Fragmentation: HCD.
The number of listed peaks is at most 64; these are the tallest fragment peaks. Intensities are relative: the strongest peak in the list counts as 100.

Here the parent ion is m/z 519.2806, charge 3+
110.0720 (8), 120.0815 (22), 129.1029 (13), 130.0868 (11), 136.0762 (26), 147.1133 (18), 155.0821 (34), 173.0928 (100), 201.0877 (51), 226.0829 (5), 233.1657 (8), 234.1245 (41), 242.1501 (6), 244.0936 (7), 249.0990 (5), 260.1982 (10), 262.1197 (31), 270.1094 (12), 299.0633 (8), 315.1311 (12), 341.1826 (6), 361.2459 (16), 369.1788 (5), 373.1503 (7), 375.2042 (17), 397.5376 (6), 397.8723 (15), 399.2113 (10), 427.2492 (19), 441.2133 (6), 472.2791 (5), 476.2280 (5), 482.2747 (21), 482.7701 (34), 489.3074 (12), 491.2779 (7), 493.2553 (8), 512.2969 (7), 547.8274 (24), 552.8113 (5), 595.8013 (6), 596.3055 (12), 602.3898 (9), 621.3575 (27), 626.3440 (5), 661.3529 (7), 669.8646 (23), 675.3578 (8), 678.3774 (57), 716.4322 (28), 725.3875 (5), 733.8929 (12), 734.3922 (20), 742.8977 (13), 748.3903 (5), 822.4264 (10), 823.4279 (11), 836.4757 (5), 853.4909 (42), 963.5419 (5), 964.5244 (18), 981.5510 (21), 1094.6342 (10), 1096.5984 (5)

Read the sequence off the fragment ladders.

Precursor (3+) at m/z 519.2806: neutral mass 1554.820 Da.

The y-ion series, read from the C-terminus, with a start of 19.018 (water plus a proton):
y1 147.1133: +128.0955 = K
y2 260.1982: +113.0849 = L/I
y3 361.2459: +101.0477 = T
y4 489.3074: +128.0615 = Q
y5 602.3898: +113.0824 = L/I
y6 716.4322: +114.0424 = N
y7 853.4909: +137.0587 = H
y8 981.5510: +128.0601 = Q
y9 1094.6342: +113.0832 = L/I
End of the y ladder to MH+: 461.19 = residues left unassigned

b series, read from the N-terminus, beginning at a proton (1.007):
b2 201.0877: +200.0804 = a gap that may be A + E (this step gives no order)
b3 315.1311: +114.0434 = N

Across the two ladders, b 315.1311 to the complement of y 1094.6342: 147.07 = F

What the steps support is <gap 200.0804>NFLQHNLQTLK; they leave the rest open. Any L could be I.

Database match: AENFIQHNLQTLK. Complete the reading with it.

200.0804 Da is AE, whose residues add up to 200.080.
Peptide mass: 1554.815 Da (calculated).

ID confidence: 99%
Marked peaks: 110.0720 imm(H), 120.0815 imm(F), 129.1029 y1-H2O, 130.0868 y1-NH3, 147.1133 y1, 173.0928 a2, 201.0877 b2, 226.0829 internal EN-H2O, 234.1245 internal NF-CO, 242.1501 internal IQ, 244.0936 internal EN, 260.1982 y2, 262.1197 internal NF, 315.1311 b3, 361.2459 y3, 375.2042 internal NFI, 427.2492 y7 2+, 472.2791 y4-NH3, 482.2747 y8-H2O 2+, 482.7701 y8-NH3 2+, 489.3074 y4, 491.2779 y8 2+, 493.2553 internal IQHN, 602.3898 y5, 621.3575 y10 2+, 669.8646 y11-NH3 2+, 678.3774 y11 2+, 716.4322 y6, 733.8929 y12-H2O 2+, 734.3922 y12-NH3 2+, 742.8977 y12 2+, 853.4909 y7, 963.5419 y8-H2O, 964.5244 y8-NH3, 981.5510 y8, 1094.6342 y9